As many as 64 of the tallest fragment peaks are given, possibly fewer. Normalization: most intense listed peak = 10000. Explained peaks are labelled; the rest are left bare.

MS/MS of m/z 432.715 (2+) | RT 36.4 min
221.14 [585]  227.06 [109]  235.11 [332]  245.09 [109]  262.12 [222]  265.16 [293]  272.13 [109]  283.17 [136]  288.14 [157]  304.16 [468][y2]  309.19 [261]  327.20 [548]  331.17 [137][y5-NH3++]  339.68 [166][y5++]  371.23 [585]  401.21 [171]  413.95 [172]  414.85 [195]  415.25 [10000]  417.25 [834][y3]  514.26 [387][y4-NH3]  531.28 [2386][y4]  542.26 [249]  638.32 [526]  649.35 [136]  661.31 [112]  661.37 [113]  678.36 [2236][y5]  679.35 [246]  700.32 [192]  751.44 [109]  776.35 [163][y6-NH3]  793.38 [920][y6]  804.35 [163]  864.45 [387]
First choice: ADFNLER (99%)
Modified residues: none | Chemical formula: C37H57N11O13 | Monoisotopic mass: 863.4137 Da | Share of listed intensity explained: 32% | Cleavages seen: 5 of 6 | Residues the ladder does not order: E6-R7

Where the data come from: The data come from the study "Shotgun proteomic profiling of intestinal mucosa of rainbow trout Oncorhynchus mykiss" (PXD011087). Sample species: Oncorhynchus mykiss. Sample conditions: material: posterior intestinal mucosa; treatment: Yersinia ruckeri biotype 1 (CSF007-82) bath exposure; time: 3 days post exposure; extract: FASP tryptic digest. Enzyme used for proteolysis: trypsin. Spectra were acquired on TripleTOF 5600.